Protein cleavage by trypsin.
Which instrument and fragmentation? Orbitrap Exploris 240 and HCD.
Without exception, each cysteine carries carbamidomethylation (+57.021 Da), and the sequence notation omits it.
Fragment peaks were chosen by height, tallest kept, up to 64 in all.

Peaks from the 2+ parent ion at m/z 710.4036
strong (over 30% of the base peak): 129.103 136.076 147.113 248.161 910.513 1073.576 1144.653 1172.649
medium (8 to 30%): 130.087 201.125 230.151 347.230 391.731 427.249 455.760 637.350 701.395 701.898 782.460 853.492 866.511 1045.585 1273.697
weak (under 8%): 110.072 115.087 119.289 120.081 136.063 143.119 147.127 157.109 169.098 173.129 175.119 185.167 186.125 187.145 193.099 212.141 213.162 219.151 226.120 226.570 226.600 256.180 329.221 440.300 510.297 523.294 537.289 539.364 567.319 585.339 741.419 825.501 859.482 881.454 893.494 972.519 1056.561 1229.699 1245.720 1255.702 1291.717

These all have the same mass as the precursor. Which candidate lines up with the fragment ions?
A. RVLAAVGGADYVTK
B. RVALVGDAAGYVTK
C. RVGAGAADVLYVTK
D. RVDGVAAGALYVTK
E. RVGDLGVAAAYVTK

Option B, RVALVGDAAGYVTK. Matching the b and y ions to the spectrum gives 13 for A, 19 for B, 12 for C, 13 for D and 12 for E.

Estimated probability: 0.99
What each peak is:
129.103  y1-H2O
130.087  y1-NH3
136.076  Imm-Y
147.113  y1
173.129  internal VT-CO
185.167  internal LV-CO
201.125  internal VT
213.162  internal LV
230.151  y2-H2O
248.161  y2
256.180  b2
329.221  y3-H2O
347.230  y3
391.731  b8 2+
427.249  b9 2+
440.300  b4
455.760  b10 2+
510.297  y4
537.289  b11 2+
539.364  b5
567.319  y5
637.350  b13 2+
701.395  precursor-H2O 2+
701.898  precursor-NH3 2+
782.460  b8
825.501  a9
853.492  b9
893.494  b10-NH3
910.513  b10
1045.585  a11
1073.576  b11
1144.653  a12
1172.649  b12
1273.697  b13